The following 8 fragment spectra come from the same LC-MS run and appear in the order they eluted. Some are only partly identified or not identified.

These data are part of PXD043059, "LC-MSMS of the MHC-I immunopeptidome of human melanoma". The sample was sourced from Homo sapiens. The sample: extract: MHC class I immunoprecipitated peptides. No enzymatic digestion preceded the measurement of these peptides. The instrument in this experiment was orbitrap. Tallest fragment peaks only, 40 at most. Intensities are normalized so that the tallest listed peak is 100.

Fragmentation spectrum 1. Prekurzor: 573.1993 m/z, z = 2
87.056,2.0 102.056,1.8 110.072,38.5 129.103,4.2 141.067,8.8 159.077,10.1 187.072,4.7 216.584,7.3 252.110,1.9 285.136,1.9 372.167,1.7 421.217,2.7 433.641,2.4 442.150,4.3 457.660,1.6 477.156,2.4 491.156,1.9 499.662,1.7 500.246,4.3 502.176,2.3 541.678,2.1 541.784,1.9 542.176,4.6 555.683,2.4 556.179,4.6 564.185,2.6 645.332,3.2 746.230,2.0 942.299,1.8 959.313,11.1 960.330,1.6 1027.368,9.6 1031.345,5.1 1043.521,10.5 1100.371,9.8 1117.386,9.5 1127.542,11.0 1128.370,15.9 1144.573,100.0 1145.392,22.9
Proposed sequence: unassigned
Neutral mass: 1144.384 Da

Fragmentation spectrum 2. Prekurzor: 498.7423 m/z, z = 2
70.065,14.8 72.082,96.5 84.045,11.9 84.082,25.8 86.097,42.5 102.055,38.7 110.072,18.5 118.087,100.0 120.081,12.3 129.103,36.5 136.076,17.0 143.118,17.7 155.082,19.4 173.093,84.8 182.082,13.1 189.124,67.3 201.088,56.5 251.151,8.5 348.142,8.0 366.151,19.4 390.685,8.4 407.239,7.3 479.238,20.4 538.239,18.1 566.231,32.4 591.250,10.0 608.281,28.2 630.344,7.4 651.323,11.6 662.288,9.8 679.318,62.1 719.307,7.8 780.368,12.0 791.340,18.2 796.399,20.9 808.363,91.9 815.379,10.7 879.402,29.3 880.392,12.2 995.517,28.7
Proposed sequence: AENNHLEAV
Match probability: 90%
PTMs: none
Neutral mass: 995.470 Da
Order not shown by the fragments: A1-E2, N3-H5
Ions assigned: 72.082 [imm V] | 84.045 [imm E-H2O] | 86.097 [imm L/I] | 102.055 [imm E] | 110.072 [imm H] | 118.087 [y1] | 173.093 [a2] | 189.124 [y2] | 201.088 [b2] | 251.151 [int. HL] | 366.151 [int. NNH] | 479.238 [int. NNHL] | 538.239 [a5] | 566.231 [b5] | 651.323 [a6] | 662.288 [b6-NH3] | 679.318 [b6] | 780.368 [a7] | 791.340 [b7-NH3] | 796.399 [y7] | 808.363 [b7] | 879.402 [b8]

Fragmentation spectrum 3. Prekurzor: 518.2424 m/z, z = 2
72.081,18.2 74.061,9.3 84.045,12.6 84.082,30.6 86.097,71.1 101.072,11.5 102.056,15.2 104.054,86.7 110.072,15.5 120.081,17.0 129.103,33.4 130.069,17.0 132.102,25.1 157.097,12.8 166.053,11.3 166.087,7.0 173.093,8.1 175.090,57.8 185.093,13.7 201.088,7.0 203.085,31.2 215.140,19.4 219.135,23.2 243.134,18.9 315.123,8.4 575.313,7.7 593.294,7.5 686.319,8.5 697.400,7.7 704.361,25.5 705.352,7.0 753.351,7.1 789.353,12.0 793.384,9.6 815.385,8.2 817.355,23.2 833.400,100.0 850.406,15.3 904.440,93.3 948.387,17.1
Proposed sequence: MAEERAESL
Match probability: 98%
PTMs: none
Neutral mass: 1034.470 Da
Order not shown by the fragments: R5-E7
Ions assigned: 84.045 [imm E-H2O] | 86.097 [imm L/I] | 102.056 [imm E] | 104.054 [imm M] | 132.102 [y1] | 173.093 [int. AE-CO] | 175.090 [a2] | 201.088 [int. AE] | 203.085 [b2] | 219.135 [y2] | 575.313 [y5] | 704.361 [y6] | 789.353 [a7] | 815.385 [y7-H2O] | 817.355 [b7] | 833.400 [y7] | 904.440 [y8]

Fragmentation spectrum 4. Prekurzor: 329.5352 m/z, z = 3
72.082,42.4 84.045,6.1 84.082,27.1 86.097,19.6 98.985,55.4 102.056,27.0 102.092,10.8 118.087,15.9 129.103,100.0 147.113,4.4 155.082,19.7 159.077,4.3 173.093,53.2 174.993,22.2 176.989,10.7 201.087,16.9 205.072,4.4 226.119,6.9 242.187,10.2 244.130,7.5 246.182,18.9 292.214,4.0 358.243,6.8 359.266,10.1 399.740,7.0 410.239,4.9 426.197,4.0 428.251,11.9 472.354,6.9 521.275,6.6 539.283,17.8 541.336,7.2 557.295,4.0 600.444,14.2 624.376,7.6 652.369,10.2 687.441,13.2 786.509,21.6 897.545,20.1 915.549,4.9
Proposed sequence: KEVAIEKAV
Match probability: 90%
PTMs: none
Neutral mass: 985.584 Da
Order not shown by the fragments: K1-A4, E6-K7
Ions assigned: 72.082 [imm V] | 84.045 [imm E-H2O] | 84.082 [imm K-NH3] | 86.097 [imm L/I] | 102.056 [imm E] | 118.087 [y1] | 399.740 [b7++] | 410.239 [b4-H2O] | 428.251 [b4] | 541.336 [b5] | 652.369 [b6-H2O]
Likely co-fragmented peptide: ADLSGLAIKV/3 at m/z 329.53, with 246.182 [y2] | 359.266 [y3] | 557.295 [b6] | 687.441 [y7] | 915.549 [y9]

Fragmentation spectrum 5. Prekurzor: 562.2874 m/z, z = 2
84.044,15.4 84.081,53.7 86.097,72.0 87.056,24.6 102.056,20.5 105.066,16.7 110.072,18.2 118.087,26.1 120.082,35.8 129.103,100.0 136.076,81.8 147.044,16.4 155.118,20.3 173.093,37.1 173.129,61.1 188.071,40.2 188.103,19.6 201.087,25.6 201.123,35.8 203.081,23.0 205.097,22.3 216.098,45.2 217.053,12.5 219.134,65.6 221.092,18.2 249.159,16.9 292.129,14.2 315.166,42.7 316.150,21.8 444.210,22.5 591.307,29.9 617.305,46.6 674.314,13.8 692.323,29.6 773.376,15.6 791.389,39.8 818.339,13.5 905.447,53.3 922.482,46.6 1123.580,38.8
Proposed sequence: AEKDFTVNTV
Match probability: 98%
PTMs: none
Neutral mass: 1122.560 Da
Order not shown by the fragments: A1-E2, K3-D4, F5-T6
Ions assigned: 84.044 [imm E-H2O] | 84.081 [imm K-NH3] | 87.056 [imm N] | 102.056 [imm E] | 118.087 [y1] | 120.082 [imm F] | 173.093 [a2] | 201.087 [b2] | 201.123 [y2-H2O] | 219.134 [y2] | 315.166 [y3-H2O] | 316.150 [y3-NH3] | 444.210 [b4] | 674.314 [b6-H2O] | 692.323 [b6] | 773.376 [b7-H2O] | 791.389 [b7] | 905.447 [b8]

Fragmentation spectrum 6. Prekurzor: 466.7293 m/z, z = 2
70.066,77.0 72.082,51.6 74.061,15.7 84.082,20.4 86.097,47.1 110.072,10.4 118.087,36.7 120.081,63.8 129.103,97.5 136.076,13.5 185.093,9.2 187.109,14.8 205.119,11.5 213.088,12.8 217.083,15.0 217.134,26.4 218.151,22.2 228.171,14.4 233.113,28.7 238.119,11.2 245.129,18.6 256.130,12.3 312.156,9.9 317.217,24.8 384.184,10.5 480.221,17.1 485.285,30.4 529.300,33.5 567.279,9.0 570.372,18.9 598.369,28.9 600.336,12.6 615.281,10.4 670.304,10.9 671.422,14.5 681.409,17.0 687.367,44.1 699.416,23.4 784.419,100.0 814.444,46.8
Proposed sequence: no reliable match
Neutral mass: 931.444 Da
Some peaks fit a peptide that may have been co-isolated: FPSAPDVKA/2 at m/z 466.25, with 218.151 [y2] | 245.129 [b2] | 317.217 [y3] | 529.300 [y5] | 600.336 [y6] | 615.281 [b6] | 687.367 [y7] | 784.419 [y8]

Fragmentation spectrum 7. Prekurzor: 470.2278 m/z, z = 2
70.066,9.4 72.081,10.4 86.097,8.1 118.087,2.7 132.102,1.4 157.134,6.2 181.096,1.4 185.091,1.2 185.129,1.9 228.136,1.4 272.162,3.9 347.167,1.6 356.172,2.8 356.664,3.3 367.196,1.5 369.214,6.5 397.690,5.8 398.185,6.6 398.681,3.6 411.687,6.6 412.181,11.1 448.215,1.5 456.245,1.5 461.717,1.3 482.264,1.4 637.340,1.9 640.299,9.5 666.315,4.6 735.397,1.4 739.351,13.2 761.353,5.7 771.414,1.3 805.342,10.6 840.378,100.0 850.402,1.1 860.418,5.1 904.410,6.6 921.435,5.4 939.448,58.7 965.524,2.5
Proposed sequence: no confident match
Neutral mass: 938.441 Da

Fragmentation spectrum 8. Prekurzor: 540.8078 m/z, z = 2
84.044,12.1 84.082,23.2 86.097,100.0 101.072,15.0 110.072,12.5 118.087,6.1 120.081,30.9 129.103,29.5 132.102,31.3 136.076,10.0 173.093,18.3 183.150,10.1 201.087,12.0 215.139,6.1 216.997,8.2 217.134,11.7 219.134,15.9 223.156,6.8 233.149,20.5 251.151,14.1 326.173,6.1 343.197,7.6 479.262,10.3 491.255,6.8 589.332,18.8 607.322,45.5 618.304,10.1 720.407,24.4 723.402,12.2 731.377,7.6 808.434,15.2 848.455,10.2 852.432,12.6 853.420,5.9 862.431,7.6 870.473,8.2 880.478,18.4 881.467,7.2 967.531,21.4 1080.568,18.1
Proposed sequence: HLLDQIQTL
Match probability: 98%
PTMs: none
Neutral mass: 1079.601 Da
Order not shown by the fragments: H1-L2, L3-D4
Ions assigned: 84.044 [imm Q-NH3] | 86.097 [imm L/I] | 101.072 [imm Q] | 110.072 [imm H] | 132.102 [y1] | 215.139 [y2-H2O] | 223.156 [a2] | 233.149 [y2] | 251.151 [b2] | 343.197 [y3-H2O] | 479.262 [b4] | 607.322 [b5] | 720.407 [b6]